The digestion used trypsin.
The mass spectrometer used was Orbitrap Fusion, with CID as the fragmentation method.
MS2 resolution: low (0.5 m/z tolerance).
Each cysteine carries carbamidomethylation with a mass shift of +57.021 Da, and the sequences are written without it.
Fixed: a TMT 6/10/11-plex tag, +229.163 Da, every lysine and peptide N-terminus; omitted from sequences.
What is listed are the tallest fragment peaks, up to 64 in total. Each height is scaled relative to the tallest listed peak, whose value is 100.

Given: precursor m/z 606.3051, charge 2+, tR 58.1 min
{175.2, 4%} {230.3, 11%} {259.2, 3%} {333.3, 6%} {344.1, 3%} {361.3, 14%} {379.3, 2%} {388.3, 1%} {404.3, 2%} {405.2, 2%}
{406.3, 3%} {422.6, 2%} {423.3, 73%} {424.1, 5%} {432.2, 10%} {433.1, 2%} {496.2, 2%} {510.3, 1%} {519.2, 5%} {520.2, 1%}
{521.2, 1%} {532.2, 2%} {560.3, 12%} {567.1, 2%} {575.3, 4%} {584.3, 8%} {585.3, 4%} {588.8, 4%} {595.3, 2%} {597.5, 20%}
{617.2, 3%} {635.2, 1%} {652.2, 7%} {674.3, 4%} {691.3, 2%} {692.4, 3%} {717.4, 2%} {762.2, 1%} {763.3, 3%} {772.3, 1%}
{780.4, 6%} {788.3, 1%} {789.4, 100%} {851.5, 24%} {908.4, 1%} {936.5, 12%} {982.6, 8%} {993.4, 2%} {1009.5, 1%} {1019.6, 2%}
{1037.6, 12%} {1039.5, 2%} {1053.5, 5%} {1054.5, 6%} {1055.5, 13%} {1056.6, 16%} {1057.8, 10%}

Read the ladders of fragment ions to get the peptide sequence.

With m/z 606.3051 and charge 2+, the precursor has a neutral mass of 1210.596 Da.

y ladder, starting at 19.018 for water plus a proton, read from the C-terminus:
y1 175.2: +156.2 = R
y3 423.3: +248.1 = possibly F + T, or M(+15.99) + T
y5 595.3: +172.0 = possibly A + T, or D + G
y6 652.2: +56.9 = G
y7 780.4: +128.2 = Q
y8 851.5: +71.1 = A
From the last y ion to the intact peptide (MH+): 360.1 = M with the terminal +229.16

From the N-terminus, the b series, with one proton (1.007) as its origin:
b1 361.3: +360.3 = M with the terminal +229.16
b2 432.2: +70.9 = A
b3 560.3: +128.1 = Q
b4 617.2: +56.9 = G
b5 674.3: +57.1 = G
b6 789.4: +115.1 = D
b7 936.5: +147.1 = F
b8 1037.6: +101.1 = T
Gap between the last b ion and the whole peptide (MH+, less water): 156.0 = R

For the matched peptide, MAQGGDFTR, the calculated mass is 1210.597 Da.

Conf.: 0.99
Matched peaks: 175.2 -> y1 | 423.3 -> y3 | 595.3 -> y5 | 652.2 -> y6 | 780.4 -> y7 | 851.5 -> y8 | 361.3 -> b1 | 432.2 -> b2 | 560.3 -> b3 | 617.2 -> b4 | 674.3 -> b5 | 789.4 -> b6 | 936.5 -> b7 | 1037.6 -> b8 | 259.2 -> y2-NH3 | 406.3 -> y3-NH3 | 333.3 -> a1 | 404.3 -> a2 | 597.5 -> prec-H2O++ | 424.1 -> y3 iso1 | 433.1 -> b2 iso1